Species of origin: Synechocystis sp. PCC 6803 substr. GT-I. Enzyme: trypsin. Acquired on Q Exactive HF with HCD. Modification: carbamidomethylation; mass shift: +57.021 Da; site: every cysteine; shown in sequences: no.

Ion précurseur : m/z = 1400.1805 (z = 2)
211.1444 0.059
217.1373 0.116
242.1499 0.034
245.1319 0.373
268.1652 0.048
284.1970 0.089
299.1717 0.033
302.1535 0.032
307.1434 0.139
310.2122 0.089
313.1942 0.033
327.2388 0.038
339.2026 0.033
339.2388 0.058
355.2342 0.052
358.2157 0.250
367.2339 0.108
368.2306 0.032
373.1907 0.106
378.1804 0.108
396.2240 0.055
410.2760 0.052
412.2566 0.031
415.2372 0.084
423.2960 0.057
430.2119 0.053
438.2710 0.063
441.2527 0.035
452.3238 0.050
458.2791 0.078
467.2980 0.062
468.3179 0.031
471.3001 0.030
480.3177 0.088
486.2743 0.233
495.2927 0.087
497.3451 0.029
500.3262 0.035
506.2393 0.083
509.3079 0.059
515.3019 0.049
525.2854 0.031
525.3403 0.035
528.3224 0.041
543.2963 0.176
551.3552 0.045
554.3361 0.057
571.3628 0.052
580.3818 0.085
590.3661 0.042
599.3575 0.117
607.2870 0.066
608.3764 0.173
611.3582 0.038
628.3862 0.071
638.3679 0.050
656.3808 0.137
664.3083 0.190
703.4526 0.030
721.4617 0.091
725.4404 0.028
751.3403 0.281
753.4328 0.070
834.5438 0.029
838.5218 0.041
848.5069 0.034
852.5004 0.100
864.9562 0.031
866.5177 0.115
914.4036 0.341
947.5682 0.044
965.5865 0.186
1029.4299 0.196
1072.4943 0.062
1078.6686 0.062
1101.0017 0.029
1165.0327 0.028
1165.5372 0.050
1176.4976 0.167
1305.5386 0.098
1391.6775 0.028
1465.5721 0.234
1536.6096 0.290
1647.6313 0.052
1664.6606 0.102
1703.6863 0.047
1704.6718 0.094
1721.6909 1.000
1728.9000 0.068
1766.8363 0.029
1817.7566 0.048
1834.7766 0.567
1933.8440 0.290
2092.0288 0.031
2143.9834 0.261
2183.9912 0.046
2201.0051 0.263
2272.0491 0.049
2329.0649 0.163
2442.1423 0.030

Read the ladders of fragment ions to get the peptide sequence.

Given a precursor m/z of 1400.1805 and a charge of 2+, the neutral mass equals 2798.346 Da.

y series, read from the C-terminus, starting from water plus a proton (19.018):
y2 307.1434: +288.1256 = a gap, perhaps C(+57.02) + K
y3 378.1804: +71.0370 = A
y4 506.2393: +128.0589 = Q
y5 607.2870: +101.0477 = T
y6 664.3083: +57.0213 = G
y7 751.3403: +87.0320 = S
y8 914.4036: +163.0633 = Y
y9 1029.4299: +115.0263 = D
y10 1176.4976: +147.0677 = F
y11 1305.5386: +129.0410 = E
y12 1465.5721: +160.0335 = C(+57.02)
y13 1536.6096: +71.0375 = A
y14 1664.6606: +128.0510 = Q
y15 1721.6909: +57.0303 = G
y16 1834.7766: +113.0857 = L/I
y17 1933.8440: +99.0674 = V
y19 2143.9834: +210.1394 = a gap, perhaps L/I + P
y20 2201.0051: +57.0217 = G
y21 2272.0491: +71.0440 = A
y22 2329.0649: +57.0158 = G
y23 2442.1423: +113.0774 = L/I
From the last y ion to the intact peptide (MH+): 357.21 = a gap, not read here

The b ladder begins at 1.007 (a proton) and is read from the N-terminus:
b2 245.1319: +244.1246 = a gap, perhaps F + P, or L/I + M
b3 358.2157: +113.0838 = L/I
b4 471.3001: +113.0844 = L/I
b5 528.3224: +57.0223 = G
b6 599.3575: +71.0351 = A
b7 656.3808: +57.0233 = G
b8 753.4328: +97.0520 = P
b9 866.5177: +113.0849 = L/I
b10 965.5865: +99.0688 = V
b11 1078.6686: +113.0821 = L/I

Sequence with mass gaps: [244.1246]LLGAGPLVLGQACEFDYSGTQA[288.1256]. L stands for leucine or isoleucine, which have the same mass.

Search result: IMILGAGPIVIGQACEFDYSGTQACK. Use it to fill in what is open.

The gap of 244.1246 is IM, calculated 244.125.
The gap of 288.1256 is C(cam)K, calculated 288.126.
Whole peptide: calculated 2798.344 Da, measured 2798.346.

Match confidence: 99%
Fragment ions: 307.14 y2 | 378.18 y3 | 506.24 y4 | 607.29 y5 | 664.31 y6 | 751.34 y7 | 914.40 y8 | 1029.43 y9 | 1176.50 y10 | 1305.54 y11 | 1465.57 y12 | 1536.61 y13 | 1664.66 y14 | 1721.69 y15 | 1834.78 y16 | 1933.84 y17 | 2143.98 y19 | 1072.49 y19^2 | 2201.01 y20 | 1101.00 y20^2 | 2272.05 y21 | 2329.06 y22 | 1165.03 y22^2 | 2442.14 y23 | 245.13 b2 | 358.22 b3 | 471.30 b4 | 528.32 b5 | 599.36 b6 | 656.38 b7 | 753.43 b8 | 866.52 b9 | 965.59 b10 | 1078.67 b11 | 1647.63 y14-NH3 | 1703.69 y15-H2O | 1704.67 y15-NH3 | 1817.76 y16-NH3 | 2183.99 y20-NH3 | 638.37 b7-H2O | 848.51 b9-H2O | 947.57 b10-H2O | 217.14 a2 | 500.33 a5 | 571.36 a6 | 628.39 a7 | 725.44 a8 | 838.52 a9 | 1391.68 precursor-NH3^2 | 211.14 internal PI | 242.15 internal LGA | 268.17 internal GPI | 284.20 internal ILG | 299.17 internal IGQ | 310.21 internal PIV | 339.20 internal AGPI | 355.23 internal ILGA | 367.23 internal GPIV | 415.24 internal MILG | 423.30 internal PIVI | 480.32 internal PIVIG | 608.38 internal PIVIGQ | 1165.54 y22^2 M+1